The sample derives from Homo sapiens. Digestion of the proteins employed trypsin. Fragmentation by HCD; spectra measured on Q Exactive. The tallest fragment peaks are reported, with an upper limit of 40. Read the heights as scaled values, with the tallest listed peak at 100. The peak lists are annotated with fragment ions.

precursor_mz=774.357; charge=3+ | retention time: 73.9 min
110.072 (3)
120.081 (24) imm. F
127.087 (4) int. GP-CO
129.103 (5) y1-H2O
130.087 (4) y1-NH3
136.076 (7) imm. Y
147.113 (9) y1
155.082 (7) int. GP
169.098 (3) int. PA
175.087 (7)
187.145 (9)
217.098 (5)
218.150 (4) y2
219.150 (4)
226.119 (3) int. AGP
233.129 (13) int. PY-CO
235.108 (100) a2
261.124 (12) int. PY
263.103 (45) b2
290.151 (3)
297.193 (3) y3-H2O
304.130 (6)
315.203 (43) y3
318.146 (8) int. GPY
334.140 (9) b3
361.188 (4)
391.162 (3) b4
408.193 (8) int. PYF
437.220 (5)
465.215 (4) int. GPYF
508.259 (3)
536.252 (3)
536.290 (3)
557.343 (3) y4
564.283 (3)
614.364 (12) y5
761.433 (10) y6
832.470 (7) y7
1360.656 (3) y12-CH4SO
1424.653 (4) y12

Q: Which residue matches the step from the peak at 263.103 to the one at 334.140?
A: A residue mass of 71.037, that of alanine (A), matches the observed gap of 71.037.

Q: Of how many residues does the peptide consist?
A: Residue count: 20.

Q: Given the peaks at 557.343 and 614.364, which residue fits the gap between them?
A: Measured gap 57.021 versus residue mass 57.021: a match to glycine (G).

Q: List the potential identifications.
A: DFAGPYFVSEDNM(ox)AFGK(gg)PAK (high, 99%)

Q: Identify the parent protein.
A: Transmembrane protein 222 (TMEM222, Q9H0R3), residues 85 to 104.

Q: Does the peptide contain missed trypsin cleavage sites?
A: None present.

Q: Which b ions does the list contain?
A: b2, b3 and b4.

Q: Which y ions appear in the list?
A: y1, y2, y3, y4, y5, y6, y7 and y12.